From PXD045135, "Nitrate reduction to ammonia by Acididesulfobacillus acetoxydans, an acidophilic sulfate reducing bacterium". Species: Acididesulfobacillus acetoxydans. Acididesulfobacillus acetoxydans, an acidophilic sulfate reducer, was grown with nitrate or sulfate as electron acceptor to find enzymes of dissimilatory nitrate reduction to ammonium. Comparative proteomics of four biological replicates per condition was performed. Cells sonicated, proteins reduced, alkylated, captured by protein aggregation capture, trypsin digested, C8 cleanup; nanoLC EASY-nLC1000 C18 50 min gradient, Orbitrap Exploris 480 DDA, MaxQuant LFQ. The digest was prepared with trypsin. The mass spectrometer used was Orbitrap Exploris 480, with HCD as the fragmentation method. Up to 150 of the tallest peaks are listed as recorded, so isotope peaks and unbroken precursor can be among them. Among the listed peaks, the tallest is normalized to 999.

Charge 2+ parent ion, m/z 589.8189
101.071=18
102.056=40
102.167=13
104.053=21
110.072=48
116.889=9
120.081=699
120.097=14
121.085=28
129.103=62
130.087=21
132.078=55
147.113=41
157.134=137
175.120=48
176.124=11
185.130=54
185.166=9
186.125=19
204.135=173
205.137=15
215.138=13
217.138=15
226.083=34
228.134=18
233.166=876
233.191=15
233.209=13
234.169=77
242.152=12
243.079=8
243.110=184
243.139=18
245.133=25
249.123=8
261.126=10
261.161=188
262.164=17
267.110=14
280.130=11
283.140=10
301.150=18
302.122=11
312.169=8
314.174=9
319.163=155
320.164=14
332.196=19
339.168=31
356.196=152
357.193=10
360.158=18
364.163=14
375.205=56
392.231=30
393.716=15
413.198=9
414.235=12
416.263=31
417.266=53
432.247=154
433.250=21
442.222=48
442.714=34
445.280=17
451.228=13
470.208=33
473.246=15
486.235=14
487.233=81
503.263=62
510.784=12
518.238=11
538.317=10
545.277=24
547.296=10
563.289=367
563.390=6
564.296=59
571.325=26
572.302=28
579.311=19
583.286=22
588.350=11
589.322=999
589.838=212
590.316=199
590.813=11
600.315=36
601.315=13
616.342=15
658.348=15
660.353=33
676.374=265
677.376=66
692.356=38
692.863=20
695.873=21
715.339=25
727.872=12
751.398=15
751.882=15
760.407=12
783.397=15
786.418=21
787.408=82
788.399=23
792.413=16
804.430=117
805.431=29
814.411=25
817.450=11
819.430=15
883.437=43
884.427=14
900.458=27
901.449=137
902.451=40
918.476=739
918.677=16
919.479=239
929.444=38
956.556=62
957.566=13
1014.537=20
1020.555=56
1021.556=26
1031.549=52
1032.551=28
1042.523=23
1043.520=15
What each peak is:
ion	m/z
a2+	233.17
y8+	918.48
imm F	120.08
y5+	563.29
y6+	676.37
y8+ iso1	919.48
b2+	261.16
int(NQ)	243.11
y2+	204.14
y3+	319.16
y4+	432.25
int(INQ)	356.20
y8-NH3+	901.45
y7+	804.43
y7-NH3+	787.41
int(NQIM)	487.23
a2+ iso1	234.17
y6+ iso1	677.38
y1-H2O+	129.10
b4+	503.26
y5+ iso1	564.30
b3+	375.21
y1+	147.11
y8-NH3+ iso1	902.45
y7+ iso1	805.43
imm F iso1	121.09
y8-H2O+	900.46
int(IM)	245.13
y5-H2O+	545.28
y1-NH3+	130.09
imm M	104.05
y4+ iso1	433.25
y7-H2O+	786.42
y9-NH3+	1014.54
y2-H2O+	186.13
imm Q	101.07
y3-H2O+	301.15
int(MLD)	360.16
int(IN)	228.13
b2+ iso1	262.16
y7-H2O++	393.72
int(IM-CO)	217.14
b5+	616.34
int(IMLD)	473.25
y2+ iso1	205.14
y3+ iso1	320.16
b4-NH3+	486.24
y8-NH3++	451.23
y4-H2O+	414.24
int(QI)	242.15
a5+	588.35
b3-H2O+	357.19
Proposed sequence: FINQIMLDGK
Reliability: 99%
Lower-ranked matches: -
Modified residues: none
Molecular formula: C53H87N13O15S
Precursor mass error: +5.7 ppm
Cleavages seen: 8 of 9
Source protein: Small ribosomal subunit protein uS7 (rpsG, A0A8S0XVA0)
Residues the ladder does not order: F1-I2
Apparently also in the isolation window: ALEAPEHPFM[Oxidation]AIIGGAK (3+, m/z 589.98): b2+ 185.13, b3+ 314.17, y4+ 332.20, y5+ 445.28, y10+ 1020.56